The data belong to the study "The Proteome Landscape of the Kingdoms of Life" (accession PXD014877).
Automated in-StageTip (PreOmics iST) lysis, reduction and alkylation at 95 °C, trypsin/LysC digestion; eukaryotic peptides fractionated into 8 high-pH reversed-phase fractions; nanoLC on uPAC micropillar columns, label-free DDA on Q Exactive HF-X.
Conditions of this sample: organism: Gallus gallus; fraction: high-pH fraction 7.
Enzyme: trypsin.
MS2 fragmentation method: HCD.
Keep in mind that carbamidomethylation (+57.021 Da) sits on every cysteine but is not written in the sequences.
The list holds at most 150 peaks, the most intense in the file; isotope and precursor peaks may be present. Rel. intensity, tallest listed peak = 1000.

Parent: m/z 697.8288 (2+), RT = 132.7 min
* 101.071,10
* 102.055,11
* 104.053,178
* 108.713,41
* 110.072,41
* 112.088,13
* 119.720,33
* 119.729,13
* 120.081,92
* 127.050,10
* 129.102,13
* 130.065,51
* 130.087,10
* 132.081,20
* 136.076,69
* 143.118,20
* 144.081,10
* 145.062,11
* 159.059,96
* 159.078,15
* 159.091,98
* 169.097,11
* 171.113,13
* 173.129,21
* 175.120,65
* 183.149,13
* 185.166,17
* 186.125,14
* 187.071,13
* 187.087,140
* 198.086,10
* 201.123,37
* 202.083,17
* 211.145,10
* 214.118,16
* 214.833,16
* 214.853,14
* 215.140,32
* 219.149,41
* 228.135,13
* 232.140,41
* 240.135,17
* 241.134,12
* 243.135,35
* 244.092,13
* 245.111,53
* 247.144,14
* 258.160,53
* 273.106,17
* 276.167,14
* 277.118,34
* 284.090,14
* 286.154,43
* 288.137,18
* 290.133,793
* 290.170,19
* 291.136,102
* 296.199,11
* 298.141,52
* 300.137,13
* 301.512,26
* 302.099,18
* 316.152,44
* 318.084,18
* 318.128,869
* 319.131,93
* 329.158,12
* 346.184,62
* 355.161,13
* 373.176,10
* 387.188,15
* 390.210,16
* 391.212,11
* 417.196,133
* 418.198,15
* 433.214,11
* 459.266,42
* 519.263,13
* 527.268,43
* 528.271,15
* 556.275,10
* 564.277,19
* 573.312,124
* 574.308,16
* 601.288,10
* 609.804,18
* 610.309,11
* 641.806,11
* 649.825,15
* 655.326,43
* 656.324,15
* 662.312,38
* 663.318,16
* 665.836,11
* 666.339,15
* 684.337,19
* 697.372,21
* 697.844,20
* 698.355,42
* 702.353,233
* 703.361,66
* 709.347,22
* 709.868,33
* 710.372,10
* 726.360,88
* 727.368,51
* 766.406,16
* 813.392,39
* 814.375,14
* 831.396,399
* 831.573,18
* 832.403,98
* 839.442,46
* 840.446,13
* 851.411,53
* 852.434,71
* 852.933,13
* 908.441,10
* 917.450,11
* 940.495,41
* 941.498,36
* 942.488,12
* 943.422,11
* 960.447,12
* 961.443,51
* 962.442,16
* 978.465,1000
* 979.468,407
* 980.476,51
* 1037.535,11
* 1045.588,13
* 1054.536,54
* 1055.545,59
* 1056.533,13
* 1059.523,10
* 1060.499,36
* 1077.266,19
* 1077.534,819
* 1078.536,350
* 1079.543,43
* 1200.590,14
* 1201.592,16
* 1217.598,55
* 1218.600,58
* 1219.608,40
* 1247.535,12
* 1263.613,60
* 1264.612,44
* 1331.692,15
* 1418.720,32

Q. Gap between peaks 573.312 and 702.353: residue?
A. The residue mass of glutamate (E) is 129.043, which matches the gap of 129.041.

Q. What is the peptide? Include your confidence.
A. MWVFEENINGR (99%)

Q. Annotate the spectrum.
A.
* 978.465 = y8+
* 318.128 = b2+
* 1077.534 = y9+
* 290.133 = a2+
* 979.468 = y8+ isotope
* 831.396 = y7+
* 1078.536 = y9+ isotope
* 702.353 = y6+
* 104.053 = immonium M
* 417.196 = b3+
* 573.312 = y5+
* 291.136 = a2+ isotope
* 832.403 = y7+ isotope
* 159.091 = immonium W
* 319.131 = b2+ isotope
* 120.081 = immonium F
* 703.361 = y6+ isotope
* 175.120 = y1+
* 346.184 = y3+
* 1263.613 = y10+
* 258.160 = WV-CO internal
* 980.476 = y8+ 2nd isotope
* 961.443 = y8-NH3+
* 1264.612 = y10+ isotope
* 1079.543 = y9+ 2nd isotope
* 286.154 = WV internal
* 459.266 = y4+
* 219.149 = VF-CO internal
* 232.140 = y2+
* 813.392 = y7-H2O+
* 1060.499 = y9-NH3+
* 277.118 = FE internal
* 684.337 = y6-H2O+
* 962.442 = y8-NH3+ isotope
* 418.198 = b3+ isotope
* 247.144 = VF internal
* 814.375 = y7-NH3+
* 112.088 = immonium R-NH3
* 228.135 = NI internal
* 244.092 = EN internal
* 960.447 = y8-H2O+
* 329.158 = y3-NH3+
* 102.055 = immonium E
* 1059.523 = y9-H2O+